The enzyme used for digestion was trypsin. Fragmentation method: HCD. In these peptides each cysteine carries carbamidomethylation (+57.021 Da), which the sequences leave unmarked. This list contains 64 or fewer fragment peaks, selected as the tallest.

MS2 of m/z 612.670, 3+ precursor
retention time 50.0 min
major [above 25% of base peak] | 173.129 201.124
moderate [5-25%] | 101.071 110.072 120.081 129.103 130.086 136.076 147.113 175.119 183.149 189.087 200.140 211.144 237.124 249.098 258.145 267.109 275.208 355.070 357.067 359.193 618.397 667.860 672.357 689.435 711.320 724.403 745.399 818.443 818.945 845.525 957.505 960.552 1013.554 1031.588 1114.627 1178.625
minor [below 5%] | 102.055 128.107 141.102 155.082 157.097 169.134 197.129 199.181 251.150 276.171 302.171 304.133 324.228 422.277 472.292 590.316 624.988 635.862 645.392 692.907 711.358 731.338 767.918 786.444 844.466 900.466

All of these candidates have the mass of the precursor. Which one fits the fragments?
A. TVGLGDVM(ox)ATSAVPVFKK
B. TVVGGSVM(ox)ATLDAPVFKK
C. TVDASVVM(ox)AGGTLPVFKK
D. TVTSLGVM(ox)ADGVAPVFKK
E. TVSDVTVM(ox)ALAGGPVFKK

Candidate D. Match counts for b and y ions: 7 for A, 7 for B, 7 for C, 15 for D and 6 for E.

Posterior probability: 99%
Assigned peaks: 120.081 immonium F; 129.103 y1-H2O; 130.086 y1-NH3; 147.113 y1; 157.097 internal GV; 169.134 internal PV-CO; 173.129 a2; 189.087 internal TS; 197.129 internal PV; 201.124 b2; 258.145 internal SLG; 275.208 y2; 276.171 internal FK; 302.171 b3; 304.133 internal GVM(ox); 359.193 internal TSLG; 422.277 y3; 472.292 internal PVFK; 618.397 y5; 635.862 y13-CH4SO++; 667.860 y13++; 689.435 y6; 724.403 y14++; 767.918 y15++; 786.444 y16-CH4SO++; 818.443 y16++; 818.945 y16++ M+1; 845.525 y8; 960.552 y9; 1031.588 y10; 1114.627 y11-CH4SO; 1178.625 y11